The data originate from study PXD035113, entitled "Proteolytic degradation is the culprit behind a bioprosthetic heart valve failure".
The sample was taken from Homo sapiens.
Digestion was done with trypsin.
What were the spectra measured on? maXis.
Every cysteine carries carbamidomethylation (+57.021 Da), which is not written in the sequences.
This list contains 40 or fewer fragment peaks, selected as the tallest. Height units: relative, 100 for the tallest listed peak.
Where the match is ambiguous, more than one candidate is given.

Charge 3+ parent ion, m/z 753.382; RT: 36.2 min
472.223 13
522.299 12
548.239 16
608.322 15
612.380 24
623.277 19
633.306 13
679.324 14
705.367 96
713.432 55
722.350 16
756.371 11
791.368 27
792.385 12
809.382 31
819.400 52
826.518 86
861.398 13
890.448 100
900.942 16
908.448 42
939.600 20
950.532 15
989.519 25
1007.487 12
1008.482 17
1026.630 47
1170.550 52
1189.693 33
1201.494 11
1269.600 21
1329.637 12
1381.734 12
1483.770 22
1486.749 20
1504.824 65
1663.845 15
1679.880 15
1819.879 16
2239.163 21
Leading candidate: HGVDVDVSVFDVVANPGQTFR, firm, 99%
Theoretical neutral mass: 2257.1127 Da
Bonds covered: 10 of 20
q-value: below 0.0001
Protein's organism: Homo sapiens
Neutral mass: 2257.124 Da
Annotated peaks: {"y5": 608.322, "b6": 623.277, "y6": 705.367, "b7": 722.350, "b8-H2O": 791.368, "b8": 809.382, "y7": 819.400, "y8": 890.448, "b9": 908.448, "y9": 989.519, "b11": 1170.550, "b12": 1269.600}